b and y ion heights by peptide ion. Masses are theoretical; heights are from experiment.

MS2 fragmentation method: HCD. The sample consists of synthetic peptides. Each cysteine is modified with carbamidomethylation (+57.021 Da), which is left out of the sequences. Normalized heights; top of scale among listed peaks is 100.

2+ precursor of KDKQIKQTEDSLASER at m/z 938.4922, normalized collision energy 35
175.119 (26) [y1]
244.129 (20) [b2]
304.162 (4) [y2]
372.224 (15) [b3]
391.194 (10) [y3]
462.231 (10) [y4]
500.283 (21) [b4]
575.315 (6) [y5]
613.367 (39) [b5]
632.312 (6) [y11++]
662.347 (64) [y6]
688.854 (3) [y12++]
741.462 (15) [b6]
752.884 (4) [y13++]
777.374 (15) [y7]
786.915 (3) [b14++]
816.931 (43) [y14++]
869.520 (10) [b7]
874.445 (18) [y15++]
906.416 (19) [y8]
1007.464 (61) [y9]
1099.611 (3) [b9]
1135.523 (61) [y10]
1214.638 (9) [b10]
1263.618 (100) [y11]
1376.702 (50) [y12]
1504.760 (15) [y13]

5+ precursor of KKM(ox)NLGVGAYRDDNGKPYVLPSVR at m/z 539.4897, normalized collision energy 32
129.102 (50) [b2++]
175.119 (14) [y1]
229.640 (20) [y4++]
257.197 (2) [b2]
259.641 (1) [b4++]
274.187 (2) [y2]
286.182 (3) [y5++]
316.183 (5) [b5++]
344.694 (4) [b6++]
360.195 (11) [b10+++]
361.219 (7) [y3]
394.228 (6) [b7++]
404.233 (1) [b3]
417.248 (1) [y7++]
422.739 (1) [b8++]
458.272 (100) [y4]
465.774 (21) [y8++]
487.256 (1) [y13+++]
488.914 (2) [b13+++]
518.276 (5) [b4]
526.928 (1) [b14+++]
539.290 (15) [y14+++]
539.789 (11) [b10++]
545.935 (1) [b15+++]
571.356 (27) [y5]
588.633 (1) [b16+++]
615.354 (2) [y11++]
617.323 (2) [y16+++]
620.984 (2) [b17+++]
631.360 (3) [b5]
636.331 (17) [y17+++]
669.353 (5) [y18+++]
670.425 (16) [y6]
675.339 (4) [b18+++]
675.353 (4) [b12++]
688.360 (11) [y19+++]
688.381 (11) [b6]
708.362 (2) [b19+++]
732.867 (3) [b13++]
787.449 (1) [b7]
789.888 (2) [b14++]
818.399 (4) [b15++]
833.488 (6) [y7]
882.446 (2) [b16++]
930.541 (19) [y8]

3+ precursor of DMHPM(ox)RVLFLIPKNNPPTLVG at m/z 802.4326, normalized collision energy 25
175.108 (21) [y2]
384.134 (8) [b3]
498.741 (16) [b8++]
518.793 (23) [y10++]
572.276 (32) [b9++]
583.345 (25) [y6]
628.818 (100) [b10++]
685.360 (98) [b11++]
854.955 (7) [b14++]
911.976 (23) [b15++]
1011.582 (12) [y18++]
1036.579 (52) [y10]
1059.553 (18) [b18++]
1116.095 (34) [b19++]
1256.628 (8) [b10]
1369.712 (9) [b11]

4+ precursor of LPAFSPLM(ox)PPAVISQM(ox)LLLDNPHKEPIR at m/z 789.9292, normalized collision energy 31
175.119 (6) [y1]
211.144 (9) [b2]
282.181 (4) [b3]
385.256 (12) [y3]
390.230 (4) [y6++]
429.250 (3) [b4]
438.756 (5) [y7++]
495.778 (7) [y8++]
514.298 (7) [y4]
516.282 (12) [b5]
553.291 (6) [y9++]
573.979 (2) [y14+++]
602.989 (4) [y15+++]
609.833 (13) [y10++]
613.334 (11) [b6]
640.684 (4) [y16+++]
642.393 (5) [y5]
666.375 (18) [y11++]
673.707 (1) [y17+++]
697.386 (2) [y18+++]
722.917 (16) [y12++]
726.419 (42) [b7]
762.088 (100) [y20+++]
779.452 (3) [y6]
796.435 (21) [y13++]
811.099 (2) [y21+++]
860.464 (8) [y14++]
873.454 (55) [b8]
876.505 (9) [y7]
903.980 (27) [y15++]
960.522 (19) [y16++]
970.507 (3) [b9]
990.548 (10) [y8]
1010.056 (12) [y17++]
1045.575 (6) [y18++]
1094.101 (13) [y19++]
1105.575 (4) [y9]
1138.597 (8) [b11]
1142.628 (38) [y20++]
1218.659 (4) [y10]
1237.665 (10) [b12]
1350.749 (3) [b13]

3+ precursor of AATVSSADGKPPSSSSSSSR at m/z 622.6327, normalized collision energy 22
143.081 (4) [b2]
244.129 (12) [b3]
343.198 (11) [b4]
430.230 (6) [b5]
436.215 (1) [y4]
441.202 (2) [y9++]
489.728 (18) [y10++]
517.262 (2) [b6]
582.286 (12) [y12++]
585.293 (2) [b13++]
588.299 (2) [b7]
610.279 (4) [y6]
639.800 (27) [y13++]
675.318 (23) [y14++]
697.311 (2) [y7]
703.326 (2) [b8]
718.834 (35) [y15++]
762.350 (100) [y16++]
784.343 (2) [y8]
811.884 (18) [y17++]
862.408 (12) [y18++]
881.396 (4) [y9]
888.442 (3) [b10]
978.449 (7) [y10]

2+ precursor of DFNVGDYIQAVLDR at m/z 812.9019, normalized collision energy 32
175.119 (21) [y1]
263.103 (37) [b2]
290.146 (7) [y2]
377.146 (51) [b3]
403.230 (21) [y3]
407.743 (1) [y7++]
476.214 (8) [b4]
502.298 (10) [y4]
533.235 (2) [b5]
573.336 (16) [y5]
624.833 (1) [y11++]
701.394 (26) [y6]
811.326 (2) [b7]
814.478 (21) [y7]
924.410 (1) [b8]
977.541 (25) [y8]
1092.568 (14) [y9]
1123.505 (1) [b10]
1149.590 (100) [y10]
1222.574 (1) [b11]
1248.658 (16) [y11]
1362.701 (5) [y12]

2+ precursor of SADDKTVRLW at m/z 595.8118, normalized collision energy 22
159.076 (24) [b2]
205.097 (25) [y1]
274.103 (19) [b3]
318.181 (20) [y2]
389.130 (42) [b4]
401.750 (23) [y6++]
437.225 (23) [b8++]
459.264 (98) [y7++]
474.282 (20) [y3]
493.767 (77) [b9++]
516.777 (100) [y8++]
517.225 (12) [b5]
552.296 (20) [y9++]
573.351 (26) [y4]
618.273 (13) [b6]
674.398 (82) [y5]
717.341 (7) [b7]
802.493 (28) [y6]
873.442 (12) [b8]
917.520 (11) [y7]
986.527 (9) [b9]
1032.547 (13) [y8]

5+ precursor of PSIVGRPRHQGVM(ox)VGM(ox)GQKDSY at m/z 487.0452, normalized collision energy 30
182.081 (22) [y1]
185.092 (7) [b2]
269.113 (4) [y2]
298.176 (1) [b3]
305.687 (1) [b6++]
349.161 (1) [y6++]
376.884 (1) [b10+++]
395.892 (8) [b11+++]
422.679 (2) [y7++]
428.914 (57) [b12+++]
477.926 (100) [b13+++]
500.794 (1) [b9++]
510.949 (7) [b14+++]
512.235 (11) [y4]
529.956 (14) [b15+++]
564.823 (1) [b10++]
578.968 (2) [b16+++]
593.334 (6) [b11++]
597.975 (2) [b17+++]
640.294 (1) [y5]
642.868 (18) [b12++]
697.315 (18) [y6]
716.385 (22) [b13++]
765.920 (2) [b14++]
794.430 (7) [b15++]
844.351 (6) [y7]
901.372 (2) [y8]

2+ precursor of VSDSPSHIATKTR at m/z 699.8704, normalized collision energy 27
389.167 (5) [b4]
505.791 (43) [y9++]
549.307 (100) [y10++]
576.346 (34) [y5]
606.820 (41) [y11++]
650.336 (47) [y12++]
689.430 (6) [y6]
710.310 (8) [b7]
823.394 (16) [b8]
826.489 (8) [y7]
913.521 (8) [y8]
1010.574 (35) [y9]

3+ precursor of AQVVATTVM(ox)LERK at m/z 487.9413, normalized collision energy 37
147.113 (35) [y1]
200.103 (100) [b2]
299.171 (19) [b3]
303.214 (24) [y2]
346.692 (7) [y5++]
396.226 (8) [y6++]
432.257 (11) [y3]
446.750 (8) [y7++]
497.273 (16) [y8++]
532.792 (17) [y9++]
545.341 (24) [y4]
582.326 (9) [y10++]
692.376 (42) [y5]
791.444 (19) [y6]
892.492 (20) [y7]
993.540 (17) [y8]
1064.577 (24) [y9]

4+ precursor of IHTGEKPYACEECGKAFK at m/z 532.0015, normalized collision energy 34
147.113 (30) [y1]
183.113 (1) [y3++]
251.150 (100) [b2]
275.671 (3) [y5++]
294.181 (18) [y2]
352.198 (11) [b3]
355.686 (15) [y6++]
365.218 (22) [y3]
382.208 (2) [b7++]
420.208 (5) [y7++]
463.740 (2) [b8++]
484.729 (3) [y8++]
487.216 (24) [y12+++]
493.313 (5) [y4]
529.915 (2) [y13+++]
538.262 (10) [b5]
550.335 (28) [y5]
564.744 (29) [y9++]
579.274 (5) [b10++]
591.936 (5) [y15+++]
600.263 (26) [y10++]
611.275 (3) [b16+++]
625.619 (31) [y16+++]
643.795 (5) [b11++]
660.298 (3) [b17+++]
671.305 (6) [y17+++]
681.794 (16) [y11++]
708.317 (3) [b12++]
710.365 (33) [y6]
730.321 (41) [y12++]
794.368 (7) [y13++]
816.843 (2) [b14++]
839.408 (20) [y7]
858.890 (2) [y14++]
887.400 (4) [y15++]
937.924 (2) [y16++]
968.451 (17) [y8]
1128.481 (8) [y9]
1199.518 (7) [y10]
1362.582 (2) [y11]
1459.634 (4) [y12]